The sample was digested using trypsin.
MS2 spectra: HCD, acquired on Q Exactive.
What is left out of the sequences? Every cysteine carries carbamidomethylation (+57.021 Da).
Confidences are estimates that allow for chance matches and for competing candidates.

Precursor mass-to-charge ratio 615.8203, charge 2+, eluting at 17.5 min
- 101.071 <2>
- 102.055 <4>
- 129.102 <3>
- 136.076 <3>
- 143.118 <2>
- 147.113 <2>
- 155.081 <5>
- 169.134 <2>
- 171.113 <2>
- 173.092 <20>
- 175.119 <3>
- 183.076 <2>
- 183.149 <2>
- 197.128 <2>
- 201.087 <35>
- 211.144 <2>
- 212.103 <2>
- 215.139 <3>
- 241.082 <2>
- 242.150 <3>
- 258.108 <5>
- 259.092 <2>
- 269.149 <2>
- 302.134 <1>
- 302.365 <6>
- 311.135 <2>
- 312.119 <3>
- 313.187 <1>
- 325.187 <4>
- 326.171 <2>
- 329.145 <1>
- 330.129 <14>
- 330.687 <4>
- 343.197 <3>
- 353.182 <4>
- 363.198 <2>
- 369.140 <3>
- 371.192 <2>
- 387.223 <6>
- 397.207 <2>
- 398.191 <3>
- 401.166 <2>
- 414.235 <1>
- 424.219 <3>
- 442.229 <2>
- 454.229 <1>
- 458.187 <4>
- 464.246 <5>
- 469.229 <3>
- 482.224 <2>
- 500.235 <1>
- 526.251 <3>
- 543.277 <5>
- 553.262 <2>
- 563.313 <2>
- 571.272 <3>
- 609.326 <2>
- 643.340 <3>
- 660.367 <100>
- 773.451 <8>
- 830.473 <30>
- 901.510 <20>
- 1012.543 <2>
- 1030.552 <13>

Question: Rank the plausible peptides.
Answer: AEEAGLPVTSTR (prob. 99%)

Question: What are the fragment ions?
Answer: E immonium (102.06), GL-CO internal (143.12), PV-CO internal (169.13), GL internal (171.11), a(2) (173.09), y(1) (175.12), b(2)-H2O (183.08), LP-CO internal (183.15), PV internal (197.13), b(2) (201.09), LP internal (211.14), EE-H2O internal (241.08), AGL internal (242.15), EAG internal (258.11), EE internal (259.09), a(3) (302.13), b(3)-H2O (312.12), b(3) (330.13), y(6)^2 (330.69), y(3) (363.20), EAGL internal (371.19), b(4) (401.17), b(5) (458.19), y(4) (464.25), a(6) (543.28), b(6)-H2O (553.26), y(5) (563.31), b(6) (571.27), y(6)-NH3 (643.34), y(6) (660.37), y(7) (773.45), y(8) (830.47), y(9) (901.51), y(10)-H2O (1012.54), y(10) (1030.55)

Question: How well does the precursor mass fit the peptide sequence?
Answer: m/z calculated: 615.8199. Resulting error: +0.7 ppm.